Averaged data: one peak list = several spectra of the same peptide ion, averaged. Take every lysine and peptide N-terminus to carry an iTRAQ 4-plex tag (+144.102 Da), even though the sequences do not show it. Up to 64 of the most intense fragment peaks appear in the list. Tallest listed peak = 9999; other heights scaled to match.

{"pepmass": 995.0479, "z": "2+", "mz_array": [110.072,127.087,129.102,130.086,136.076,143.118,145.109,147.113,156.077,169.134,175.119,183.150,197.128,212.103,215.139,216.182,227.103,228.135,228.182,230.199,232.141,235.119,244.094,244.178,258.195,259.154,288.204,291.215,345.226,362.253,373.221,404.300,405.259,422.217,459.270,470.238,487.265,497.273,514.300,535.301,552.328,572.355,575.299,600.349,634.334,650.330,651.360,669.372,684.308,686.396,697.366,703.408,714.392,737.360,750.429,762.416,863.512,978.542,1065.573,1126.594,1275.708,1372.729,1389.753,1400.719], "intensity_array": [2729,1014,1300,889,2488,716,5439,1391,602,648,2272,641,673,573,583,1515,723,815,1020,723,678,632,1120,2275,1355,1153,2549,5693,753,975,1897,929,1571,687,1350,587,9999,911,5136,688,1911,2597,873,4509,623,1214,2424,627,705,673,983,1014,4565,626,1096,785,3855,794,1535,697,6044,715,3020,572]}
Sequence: VENINPLSDIVHPELR [firm, 99%]
Elemental formula: C85[13C]3H145N24[15N]O27; Calculated monoisotopic mass: 1988.0813 Da; Explained intensity: 68%; Backbone bonds with an ion: 13 of 15; Organism: Plasmodium falciparum; Stretches of unproven order: P6-L7, P13-E14
Annotated peaks: 110.07 is imm. H | 145.11 is intact tag | 175.12 is y1 | 212.10 is int NP | 216.18 is a1 | 227.10 is int PE | 228.14 is int NI | 235.12 is int HP | 244.09 is int EN | 244.18 is b1 | 288.20 is y2 | 345.23 is a2 | 373.22 is b2 | 459.27 is a3 | 470.24 is b3-NH3 | 487.27 is b3 | 497.27 is y4-NH3 | 514.30 is y4 | 572.36 is a4 | 600.35 is b4 | 634.33 is y5-NH3 | 651.36 is y5 | 686.40 is a5 | 697.37 is b5-NH3 | 714.39 is b5 | 750.43 is y6 | 863.51 is y7 | 978.54 is y8 | 1065.57 is y9 | 1126.59 is b9 | 1275.71 is y11 | 1372.73 is y12-NH3 | 1389.75 is y12

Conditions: Material from Plasmodium falciparum was analysed. Fragment ions were generated by HCD.